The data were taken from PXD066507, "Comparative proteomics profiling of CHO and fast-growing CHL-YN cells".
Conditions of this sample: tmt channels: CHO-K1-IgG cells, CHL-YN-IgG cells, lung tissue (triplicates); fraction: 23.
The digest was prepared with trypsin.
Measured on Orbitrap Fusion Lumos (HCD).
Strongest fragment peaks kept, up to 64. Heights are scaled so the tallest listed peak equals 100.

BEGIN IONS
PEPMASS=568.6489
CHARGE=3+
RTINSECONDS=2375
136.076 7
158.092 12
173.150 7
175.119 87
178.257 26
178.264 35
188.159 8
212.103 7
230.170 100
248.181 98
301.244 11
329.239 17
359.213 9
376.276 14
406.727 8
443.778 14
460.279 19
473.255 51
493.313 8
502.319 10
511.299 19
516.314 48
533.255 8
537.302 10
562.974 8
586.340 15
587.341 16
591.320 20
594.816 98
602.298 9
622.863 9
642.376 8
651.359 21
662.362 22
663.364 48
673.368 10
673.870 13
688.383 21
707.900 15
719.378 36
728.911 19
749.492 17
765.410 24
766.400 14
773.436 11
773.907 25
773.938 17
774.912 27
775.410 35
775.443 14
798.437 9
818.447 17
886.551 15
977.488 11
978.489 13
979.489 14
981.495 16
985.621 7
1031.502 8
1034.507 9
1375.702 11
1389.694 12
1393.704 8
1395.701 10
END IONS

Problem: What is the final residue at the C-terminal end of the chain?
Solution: That is arginine (R).

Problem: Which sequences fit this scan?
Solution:
* (tmt)-ENENK(tmt)DLLDR (confidence 0.99)

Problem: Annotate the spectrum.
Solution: y1 at 175.119, y4 at 516.314, y9++ at 673.368, b1 at 359.213, b2 at 473.255, b3 at 602.298, b5++ at 537.302, b6++ at 594.816, b7++ at 651.359, b8++ at 707.900, b9++ at 765.410, y1-NH3 at 158.092, precursor-NH3+++ at 562.974, intact tag at 230.170, y9++ isotope at 673.870